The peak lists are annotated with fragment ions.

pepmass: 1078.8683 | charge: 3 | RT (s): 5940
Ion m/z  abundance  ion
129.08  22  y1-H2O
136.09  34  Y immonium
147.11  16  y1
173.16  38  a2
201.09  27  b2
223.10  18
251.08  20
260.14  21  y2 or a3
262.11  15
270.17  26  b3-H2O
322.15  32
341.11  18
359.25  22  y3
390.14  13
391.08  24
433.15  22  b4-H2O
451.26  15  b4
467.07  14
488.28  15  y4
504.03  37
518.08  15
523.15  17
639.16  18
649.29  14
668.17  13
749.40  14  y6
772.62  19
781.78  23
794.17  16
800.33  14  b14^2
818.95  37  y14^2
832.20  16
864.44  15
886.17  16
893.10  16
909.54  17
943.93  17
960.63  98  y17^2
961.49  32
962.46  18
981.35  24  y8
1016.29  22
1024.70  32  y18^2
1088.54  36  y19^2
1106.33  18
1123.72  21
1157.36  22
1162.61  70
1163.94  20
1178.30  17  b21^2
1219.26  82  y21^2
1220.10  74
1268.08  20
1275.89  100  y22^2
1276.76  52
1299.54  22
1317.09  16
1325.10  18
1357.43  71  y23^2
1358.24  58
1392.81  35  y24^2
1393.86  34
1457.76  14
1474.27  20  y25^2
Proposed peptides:
* SLSYAYINFQQPADAERALDTMNFEVIK (confident, 99%)
Theoretical neutral mass: 3233.5703 Da
Mass error: +3.9 ppm
Explained intensity: 47%
Precursor neutral mass: 3233.583 Da
Residues whose order the peaks leave open: S1-L2, N8-F9, P12-D14, A15-D20, N23-F24, V26-I27

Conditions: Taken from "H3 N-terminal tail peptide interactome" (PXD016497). Sample source (organism): Xenopus laevis. Sample details: material: egg extract; extract: biotinylated H3.3 N-terminal tail peptide pull-down, streptavidin beads. Digest: trypsin. Instrument: Orbitrap Fusion; fragmentation: HCD. The fragment scans are low resolution (about ±0.5 m/z).